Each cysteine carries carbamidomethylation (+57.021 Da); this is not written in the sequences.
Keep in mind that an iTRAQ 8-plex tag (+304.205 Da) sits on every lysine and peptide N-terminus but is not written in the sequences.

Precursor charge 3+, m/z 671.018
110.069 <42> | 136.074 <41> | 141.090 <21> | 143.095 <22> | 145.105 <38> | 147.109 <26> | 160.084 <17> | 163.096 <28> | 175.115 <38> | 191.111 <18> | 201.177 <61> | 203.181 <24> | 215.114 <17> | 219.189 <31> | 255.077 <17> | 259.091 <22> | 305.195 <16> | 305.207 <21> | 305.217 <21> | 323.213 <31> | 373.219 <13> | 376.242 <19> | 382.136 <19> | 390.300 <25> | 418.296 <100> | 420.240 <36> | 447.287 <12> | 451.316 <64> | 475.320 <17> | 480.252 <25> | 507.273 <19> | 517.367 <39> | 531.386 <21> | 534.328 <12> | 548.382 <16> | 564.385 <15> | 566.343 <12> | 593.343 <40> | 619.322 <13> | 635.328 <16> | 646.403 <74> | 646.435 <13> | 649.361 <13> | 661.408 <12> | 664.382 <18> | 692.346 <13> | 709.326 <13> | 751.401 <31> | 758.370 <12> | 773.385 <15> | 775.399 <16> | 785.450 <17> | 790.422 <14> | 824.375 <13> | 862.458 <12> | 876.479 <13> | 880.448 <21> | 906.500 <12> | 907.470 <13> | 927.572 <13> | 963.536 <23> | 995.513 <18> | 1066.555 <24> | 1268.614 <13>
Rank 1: IVEPTTADESALSAFR
Estimated confidence: near certain, 99%
Modifications: only the fixed ones
Calculated monoisotopic mass: 2010.0576 Da
Bonds covered: 9 of 15
Neutral mass: 2010.032 Da
Order taken from the database: T5-D8, S13-R16
Assigned peaks: 390.300 a1 | 418.296 b1 | 480.252 y4 | 517.367 b2 | 593.343 y5 | 646.403 b3 | 664.382 y6 | 751.401 y7 | 862.458 y8-H2O | 880.448 y8 | 1268.614 y12

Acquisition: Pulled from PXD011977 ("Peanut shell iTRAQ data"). Biological source: Arachis hypogaea. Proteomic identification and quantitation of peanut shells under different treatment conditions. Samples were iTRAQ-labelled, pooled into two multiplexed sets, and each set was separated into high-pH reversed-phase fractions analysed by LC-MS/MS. Conditions of this sample: run type: fraction series; material: shell; extract: high-pH reversed-phase peptide fraction; itraq channels: mixed treatment conditions. Proteolysis: trypsin. MS/MS acquired on TripleTOF 5600.